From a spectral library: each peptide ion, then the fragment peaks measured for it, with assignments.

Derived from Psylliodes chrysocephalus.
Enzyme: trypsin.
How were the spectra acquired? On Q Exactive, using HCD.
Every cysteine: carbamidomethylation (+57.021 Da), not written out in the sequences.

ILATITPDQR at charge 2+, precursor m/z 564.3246
84.082	4	?
86.097	63	immonium L/I
89.658	1	?
98.234	1	?
100.161	2	?
100.167	1	?
101.072	2	immonium Q
115.088	1	?
120.081	100	?
121.398	1	?
129.067	1	?
129.102	12	?
130.087	4	?
131.082	6	?
136.076	6	?
147.113	10	?
159.077	7	?
159.092	4	?
162.092	11	?
171.150	7	?
173.093	5	int AT
175.119	11	y(1)+
185.129	2	int LA
186.089	4	?
187.144	17	int TI-CO
189.103	2	?
197.128	1	int TI-H2O
199.145	8	?
199.180	86	a(2)+
201.124	1	?
207.113	46	?
207.134	2	?
213.162	2	?
215.139	10	int TI
217.097	28	?
224.034	2	?
226.120	2	?
227.175	55	b(2)+
233.127	1	?
235.108	29	?
243.146	2	?
244.130	2	?
253.190	1	?
257.124	9	?
258.132	2	?
261.156	16	?
268.166	10	int LAT-H2O
271.176	2	?
277.118	1	?
278.116	2	?
279.137	1	?
286.176	6	int LAT
288.134	13	?
288.203	19	?
298.212	15	b(3)+
299.173	6	?
303.177	45	y(2)+
305.122	2	?
310.213	1	?
342.215	2	?
344.155	4	?
370.211	5	?
371.262	1	?
373.713	1	?
377.182	1	?
381.249	14	b(4)-H2O+
387.223	1	int ATIT
398.245	1	?
399.261	9	b(4)+
406.717	5	y(7)-H2O++
407.193	1	?
422.207	1	?
424.219	30	?
442.239	8	y(8)-H2O++
469.281	2	?
473.213	2	?
474.208	1	?
482.297	2	?
494.337	2	b(5)-H2O+
498.234	4	y(4)-NH3+
498.778	4	y(9)-H2O++
515.258	22	y(4)+
523.288	17	?
572.284	2	?
616.304	35	y(5)+
616.416	1	?
636.372	11	?
684.327	2	?
729.389	18	y(6)+
764.435	2	?
804.423	2	?
821.454	18	?
830.439	25	y(7)+
883.469	6	y(8)-H2O+
884.458	1	?
892.489	21	?
901.474	67	y(8)+
912.430	4	?
979.519	14	?
1014.569	4	y(9)+
Confidence: 99%

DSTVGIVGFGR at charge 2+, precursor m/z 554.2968
78.375	3	?
78.381	2	?
84.045	4	?
84.081	16	?
86.097	42	immonium L/I
89.071	4	?
102.055	4	?
104.053	2	?
110.072	7	?
120.081	63	immonium F
129.102	40	?
130.087	9	?
136.076	13	?
138.055	6	?
143.082	3	?
143.118	6	int GI-CO
144.081	5	?
147.113	31	?
155.082	2	?
155.118	5	?
157.061	4	?
159.078	2	?
159.091	9	?
170.060	2	?
171.077	2	?
171.113	2	int GI
173.128	14	int TV-CO
175.072	7	a(2)+
175.119	12	y(1)+
183.113	8	int TV-H2O
183.149	4	?
185.056	4	b(2)-H2O+
185.165	3	int IV-CO
199.180	18	?
200.139	5	?
201.123	8	int TV
202.053	2	?
203.067	6	b(2)+
213.086	4	?
213.160	2	int IV
215.115	2	y(2)-NH3+
215.138	2	?
217.136	3	?
219.081	2	?
227.176	8	?
228.134	4	?
232.141	7	y(2)+
233.128	3	?
233.165	4	?
240.099	4	?
240.134	7	int TVG-H2O
241.083	2	?
245.132	2	?
258.108	5	?
258.145	4	int TVG
261.123	44	?
261.157	4	?
267.150	4	?
268.093	26	?
270.181	2	int VGI
276.171	8	?
286.103	59	b(3)-H2O+
286.133	2	?
294.181	43	?
304.113	15	b(3)+
341.218	7	?
353.218	2	?
357.176	3	?
357.251	2	?
362.185	2	y(3)-NH3+
367.159	2	?
379.215	2	?
380.197	3	?
385.168	10	b(4)-H2O+
391.238	2	?
408.192	5	?
419.205	2	y(4)-NH3+
424.181	2	?
436.231	34	y(4)+
441.250	16	?
442.191	6	b(5)-H2O+
443.220	2	?
444.260	6	y(9)-H2O++
460.203	6	b(5)+
492.261	2	?
535.299	41	y(5)+
537.271	2	?
545.272	2	?
590.285	4	?
591.319	5	?
648.384	19	y(6)+
655.326	6	?
689.368	2	?
705.404	100	y(7)+
720.942	4	?
768.404	2	?
804.480	18	y(8)+
818.448	8	?
882.451	8	?
905.519	5	y(9)+
Confidence: 90%

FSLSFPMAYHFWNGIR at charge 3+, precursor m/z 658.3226
136.076	15	immonium Y
143.118	3	?
147.113	15	?
153.102	5	?
154.098	3	?
155.082	8	?
159.091	10	immonium W
162.091	10	?
172.108	9	?
173.128	12	int SL-CO
175.119	7	y(1)+
182.093	4	?
183.076	6	?
183.112	3	int SL-H2O
183.148	5	?
185.165	3	?
199.180	3	?
200.103	6	?
201.105	7	int PM-CO
201.123	14	int SL
207.113	48	a(2)+
211.143	4	?
217.098	10	b(2)-H2O+
221.092	5	?
229.100	10	int PM
231.060	4	?
235.107	31	b(2)+
245.128	4	int FP
260.197	14	?
270.144	8	int SLS-H2O
274.187	4	?
278.152	5	?
288.155	7	int SLS
298.102	6	?
300.137	18	int PMA
301.130	5	int YH
330.181	14	b(3)-H2O+
332.159	4	int SFP
345.223	4	y(3)+
367.124	4	?
373.280	7	?
400.199	4	?
412.146	7	?
413.130	20	?
414.214	4	?
417.212	8	b(4)-H2O+
435.209	8	?
458.168	5	?
459.267	6	y(4)+
463.203	7	int SFPM
464.559	3	?
464.893	4	?
465.240	8	y(7)++
480.211	3	?
498.218	9	?
512.353	6	?
516.231	4	?
526.215	7	?
546.771	5	y(8)++
559.365	6	?
571.252	6	?
582.289	12	b(5)+
592.309	3	?
600.257	7	int PMAYH
625.288	3	?
640.340	3	?
645.347	17	y(5)+
647.811	10	y(10)++
648.851	43	?
673.405	16	?
687.826	5	y(11)-NH3++
693.794	4	?
696.337	100	y(11)++
719.326	3	?
738.342	5	?
745.318	4	?
747.335	5	?
755.375	3	?
769.871	20	y(12)++
772.472	29	?
792.415	28	y(6)+
813.393	15	y(13)++
813.559	3	?
813.884	13	?
869.931	6	y(14)++
885.554	9	?
913.442	3	y(15)++
913.950	4	y(15)++ isotope
924.416	5	?
929.474	30	y(7)+
1000.593	4	?
1023.693	3	?
1037.510	5	?
1092.536	20	y(8)+
1115.612	13	?
1150.580	3	?
1163.572	16	y(9)+
1186.637	3	?
1294.613	10	y(10)+
1391.665	23	y(11)+
Confidence: 99%

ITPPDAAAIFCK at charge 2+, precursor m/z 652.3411
101.072	5	?
102.056	2	?
110.072	7	?
120.081	13	immonium F
129.102	12	y(1)-H2O+
130.087	5	y(1)-NH3+
133.043	2	immonium C(cam)
136.076	16	?
143.117	5	?
145.097	31	?
147.113	12	y(1)+
157.134	16	?
171.112	6	?
173.092	61	?
185.092	5	?
185.128	16	?
185.165	8	?
187.145	10	a(2)+
197.129	2	b(2)-H2O+
199.107	2	?
199.181	3	?
201.124	4	?
213.160	9	?
215.139	9	b(2)+
216.098	3	?
221.103	5	?
227.176	3	?
229.118	4	?
241.155	9	?
243.108	3	?
247.128	2	?
249.099	9	?
251.104	7	?
256.165	3	int AAI
257.162	2	?
258.146	4	?
267.109	10	?
268.165	4	?
275.170	4	?
286.176	43	?
298.175	2	?
307.143	6	y(2)+
312.154	3	?
320.135	4	?
329.218	3	?
330.167	4	?
338.146	7	?
339.203	4	?
357.214	20	?
372.189	6	?
389.214	19	?
401.201	3	?
428.286	2	?
434.220	3	?
443.246	2	?
444.251	4	?
451.233	2	?
454.213	5	y(3)+
496.275	2	?
496.747	14	y(9)++
502.300	10	?
514.285	2	?
523.251	2	int PPDAAA
545.273	100	y(10)++
587.357	4	?
616.383	4	?
634.352	5	?
636.338	6	?
638.332	2	y(5)+
642.877	4	?
670.384	3	?
716.430	4	?
717.434	9	?
737.442	2	?
780.406	4	y(7)+
783.400	5	?
815.440	4	?
816.422	2	?
831.454	8	?
832.460	21	b(9)-H2O+
833.463	25	?
851.529	3	?
874.475	2	?
895.436	4	y(8)+
897.432	3	?
944.539	3	?
945.545	15	?
946.547	25	?
964.614	3	?
965.612	4	?
992.487	12	y(9)+
1015.576	4	?
1016.581	10	?
1017.584	26	?
1024.513	3	?
1035.651	6	?
1036.662	7	?
1089.538	7	y(10)+
1130.662	8	?
1131.692	2	?
Confidence: 99%